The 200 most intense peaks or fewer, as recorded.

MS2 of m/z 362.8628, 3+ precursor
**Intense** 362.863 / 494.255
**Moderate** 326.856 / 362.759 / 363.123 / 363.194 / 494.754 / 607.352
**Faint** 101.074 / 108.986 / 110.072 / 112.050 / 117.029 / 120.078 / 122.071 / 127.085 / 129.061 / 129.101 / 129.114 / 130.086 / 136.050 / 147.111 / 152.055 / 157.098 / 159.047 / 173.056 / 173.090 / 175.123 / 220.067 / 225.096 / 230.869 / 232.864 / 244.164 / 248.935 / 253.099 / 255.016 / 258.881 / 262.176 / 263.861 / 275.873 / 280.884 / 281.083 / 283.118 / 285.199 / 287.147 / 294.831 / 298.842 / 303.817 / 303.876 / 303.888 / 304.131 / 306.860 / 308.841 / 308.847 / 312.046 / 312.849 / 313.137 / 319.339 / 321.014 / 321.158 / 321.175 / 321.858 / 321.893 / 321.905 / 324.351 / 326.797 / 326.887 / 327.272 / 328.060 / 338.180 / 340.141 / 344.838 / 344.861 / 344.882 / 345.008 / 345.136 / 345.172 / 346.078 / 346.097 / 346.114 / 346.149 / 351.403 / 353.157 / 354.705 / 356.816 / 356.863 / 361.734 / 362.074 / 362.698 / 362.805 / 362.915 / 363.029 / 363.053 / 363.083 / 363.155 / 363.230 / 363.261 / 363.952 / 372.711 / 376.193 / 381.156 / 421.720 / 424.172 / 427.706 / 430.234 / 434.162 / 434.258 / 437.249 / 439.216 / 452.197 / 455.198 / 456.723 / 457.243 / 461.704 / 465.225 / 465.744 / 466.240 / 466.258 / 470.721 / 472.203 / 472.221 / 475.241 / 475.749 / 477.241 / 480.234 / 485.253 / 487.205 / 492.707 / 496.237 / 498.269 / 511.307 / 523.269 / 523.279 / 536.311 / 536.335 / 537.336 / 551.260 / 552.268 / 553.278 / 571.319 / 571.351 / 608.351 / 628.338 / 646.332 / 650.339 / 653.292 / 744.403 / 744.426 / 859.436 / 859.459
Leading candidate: VGADHAVVYR 99%
Monoisotopic mass: 1085.5618 Da
Intensity explained: 51%
Backbone bonds with an ion: 9 of 9
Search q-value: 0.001
Order not fixed by the main ion series: none
Interpreted peaks:
110.07 imm. H
129.10 a2
129.11 imm. R
157.10 b2
175.12 y1
225.10 DH-CO internal
253.10 DH internal
321.16 y2-NH3
338.18 y2
356.86 prec-H2O^3
362.86 prec^3
372.71 y6^2
381.16 GADH internal
421.72 y7-NH3^2
430.23 y7^2
437.25 y3
456.72 b9^2
457.24 y8-NH3^2
465.74 y8^2
466.24 y8^2 M+1
480.23 b5
485.25 y9-H2O^2
494.26 y9^2
494.75 y9^2 M+1
523.27 a6
536.31 y4
551.26 b6
552.27 b6 M+1
607.35 y5
608.35 y5 M+1
650.34 b7
744.40 y6
859.44 y7

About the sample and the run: Sample from Cannabis sativa. Recorded for this sample: material: hypocotyl; treatment: control. Digestion: trypsin. The spectra come from TripleTOF 6600, and fragmentation was by CID.